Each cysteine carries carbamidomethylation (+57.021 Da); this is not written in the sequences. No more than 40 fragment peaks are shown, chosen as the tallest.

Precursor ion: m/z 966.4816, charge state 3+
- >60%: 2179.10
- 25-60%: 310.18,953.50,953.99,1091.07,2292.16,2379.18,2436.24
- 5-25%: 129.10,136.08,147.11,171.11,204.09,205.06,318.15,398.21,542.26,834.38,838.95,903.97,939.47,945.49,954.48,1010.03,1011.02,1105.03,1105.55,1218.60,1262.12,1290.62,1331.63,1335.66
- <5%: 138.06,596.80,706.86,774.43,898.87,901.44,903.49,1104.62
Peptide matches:
1. IGM(+15.99)GSGSICITQEVLACGRPQATAIYK | 99%
Calculated mass: 2896.4245 Da
Precursor mass error: -0.5 ppm
Bond coverage: 15 of 26
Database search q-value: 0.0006
Taxon: Trypanosoma brucei
Precursor neutral mass: 2896.423 Da
Order not shown by the fragments: I1-G2, T11-Q12, V14-L15, A16-C17, G18-I25
Fragment assignments:
y1-H2O	129.10
Y immonium	136.08
y1	147.11
b2	171.11
internal-GM(+15.99)	205.06
y2	310.18
b3	318.15
b5-CH4SO	398.21
b7-CH4SO	542.26
y14++	774.43
y15++	838.95
y17++	953.50
y18++	1010.03
y10	1104.62
y22++	1218.60
y23++	1262.12
y12	1335.66
y19	2179.10
y20	2292.16
y21	2379.18
y22	2436.24

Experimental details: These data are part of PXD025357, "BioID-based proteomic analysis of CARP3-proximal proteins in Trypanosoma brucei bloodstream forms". Taxon: Trypanosoma brucei. The proteins underwent trypsin digestion. MS/MS acquired on Q Exactive. Where isotope peaks gave a fragment's charge, it was converted to its singly charged m/z.